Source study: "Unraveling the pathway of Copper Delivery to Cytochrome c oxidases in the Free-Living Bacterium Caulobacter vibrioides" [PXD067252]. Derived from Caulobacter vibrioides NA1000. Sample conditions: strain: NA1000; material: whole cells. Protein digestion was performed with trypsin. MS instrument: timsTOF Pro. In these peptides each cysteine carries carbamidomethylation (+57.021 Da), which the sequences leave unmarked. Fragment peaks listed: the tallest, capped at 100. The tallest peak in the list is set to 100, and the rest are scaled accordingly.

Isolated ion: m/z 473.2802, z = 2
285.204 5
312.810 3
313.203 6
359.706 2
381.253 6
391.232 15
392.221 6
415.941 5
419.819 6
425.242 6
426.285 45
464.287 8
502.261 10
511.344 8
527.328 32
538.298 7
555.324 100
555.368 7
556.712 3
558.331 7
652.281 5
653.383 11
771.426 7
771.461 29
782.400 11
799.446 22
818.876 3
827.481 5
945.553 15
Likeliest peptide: RVGLEPFK
Estimated probability: 95%
Lower-ranked matches: none
Molecular formula: C44H72N12O11
Error: +1.6 ppm
Matched intensity: 67%
Cleavages seen: 4 of 7
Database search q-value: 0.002
Source protein: Sulfite reductase, beta subunit (cysI, A0A0H3C5T3)
Position in protein: 537-544
Organism: Caulobacter vibrioides
Measured neutral mass: 944.546 Da
What each peak is: 285.204 = a3; 313.203 = b3; 391.232 = y3; 426.285 = b4; 502.261 = y4-H2O; 527.328 = a5; 538.298 = b5-NH3; 555.324 = b5; 771.426 = y7-H2O; 799.446 = b7; 945.553 = p